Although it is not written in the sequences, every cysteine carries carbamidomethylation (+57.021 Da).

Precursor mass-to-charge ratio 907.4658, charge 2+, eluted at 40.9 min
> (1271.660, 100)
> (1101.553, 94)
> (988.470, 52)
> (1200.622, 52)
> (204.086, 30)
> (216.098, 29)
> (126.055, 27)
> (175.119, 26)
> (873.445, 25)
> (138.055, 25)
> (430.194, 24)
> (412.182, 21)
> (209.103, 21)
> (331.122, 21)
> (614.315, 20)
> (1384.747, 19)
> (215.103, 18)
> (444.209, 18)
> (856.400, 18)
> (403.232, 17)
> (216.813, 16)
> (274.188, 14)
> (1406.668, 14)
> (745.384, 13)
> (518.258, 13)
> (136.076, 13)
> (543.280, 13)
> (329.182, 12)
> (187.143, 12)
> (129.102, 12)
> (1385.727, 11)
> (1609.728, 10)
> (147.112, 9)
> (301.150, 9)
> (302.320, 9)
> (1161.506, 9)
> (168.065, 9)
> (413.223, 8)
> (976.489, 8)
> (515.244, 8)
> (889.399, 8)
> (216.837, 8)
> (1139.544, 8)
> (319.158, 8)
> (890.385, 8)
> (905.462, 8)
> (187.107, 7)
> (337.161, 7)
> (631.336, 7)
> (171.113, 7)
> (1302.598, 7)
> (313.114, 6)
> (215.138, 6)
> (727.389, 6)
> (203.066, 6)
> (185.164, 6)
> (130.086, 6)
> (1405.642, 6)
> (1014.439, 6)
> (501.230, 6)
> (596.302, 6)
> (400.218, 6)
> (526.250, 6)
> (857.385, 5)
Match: VDSQIAVLDQNIDEVR - 99%
PTMs: none
Theoretical neutral mass: 1812.9218 Da
Intensity explained: 63%
Cleavages seen: 13 of 15
Residues the ladder does not order: V1-D2, S3-Q4
Ions assigned:
- 171.113: internal-AV
- 175.119: y1
- 187.107: a2
- 203.066: internal-DS
- 215.103: b2
- 216.098: internal-SQ
- 274.188: y2
- 313.114: internal-DSQ-H2O
- 329.182: internal-SQI
- 331.122: internal-DSQ
- 400.218: internal-SQIA
- 403.232: y3
- 412.182: b4-H2O
- 430.194: b4
- 444.209: internal-DSQI
- 501.230: y4-NH3
- 518.258: y4
- 526.250: b5-NH3
- 543.280: b5
- 596.302: b6-H2O
- 614.315: b6
- 631.336: y5
- 745.384: y6
- 873.445: y7
- 988.470: y8
- 1101.553: y9
- 1200.622: y10
- 1271.660: y11
- 1384.747: y12

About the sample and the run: Organism: Giardia duodenalis assemblage B. Protein digestion was performed with trypsin. The instrument in this experiment was Q Exactive HF; ions were fragmented by HCD.